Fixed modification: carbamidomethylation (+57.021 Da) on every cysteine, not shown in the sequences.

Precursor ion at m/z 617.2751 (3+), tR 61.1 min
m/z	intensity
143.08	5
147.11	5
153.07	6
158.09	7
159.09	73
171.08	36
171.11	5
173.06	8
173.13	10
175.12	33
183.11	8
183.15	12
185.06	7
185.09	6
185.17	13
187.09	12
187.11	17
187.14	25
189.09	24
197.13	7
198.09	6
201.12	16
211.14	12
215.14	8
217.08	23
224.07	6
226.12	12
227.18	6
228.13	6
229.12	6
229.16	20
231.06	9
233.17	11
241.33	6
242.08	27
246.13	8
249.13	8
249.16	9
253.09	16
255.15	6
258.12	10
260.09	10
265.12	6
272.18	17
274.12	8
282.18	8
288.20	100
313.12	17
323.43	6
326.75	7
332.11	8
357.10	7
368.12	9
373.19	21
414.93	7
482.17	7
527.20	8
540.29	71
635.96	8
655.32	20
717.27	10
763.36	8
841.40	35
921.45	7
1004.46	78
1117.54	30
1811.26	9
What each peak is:
- 175.12: y1
- 288.20: y2
- 540.29: y4
- 655.32: y5
- 841.40: y6
- 1004.46: y7
- 1117.54: y8
- 217.08: b2
- 332.11: b3
- 158.09: y1-NH3
- 189.09: a2
- 173.06: DG internal
- 201.12: DL-CO internal
- 229.12: DL internal
- 231.06: DD internal
- 242.08: DGS-H2O internal
- 253.09: DH internal
- 258.12: AW internal
- 260.09: DGS internal
- 368.12: DHD internal
- 159.09: immonium W
Likeliest peptide: TDDGSAWIYWDHDLR 99%
Matched intensity: 57%
Bond coverage: 9 of 14
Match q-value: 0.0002
From protein: Lysine acetyltransferase (MMYC01_205869, A0A175W4Q2)
Protein positions: 251-265
Species: Madurella mycetomatis
Measured neutral mass: 1848.803 Da

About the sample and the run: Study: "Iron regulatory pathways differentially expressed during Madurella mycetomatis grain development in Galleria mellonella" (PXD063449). The sample comes from Madurella mycetomatis. Sample details: strain: MM55; material: mycelia; treatment: iron limitation; time: 7 days; medium: iron-deplete yeast nitrogen base with glucose and glutamine, pH 6.5; extract: SDS lysate, FASP tryptic digest. Digestion of the proteins employed trypsin. The peptide ions were fragmented by HCD; the mass spectrometer was Q Exactive.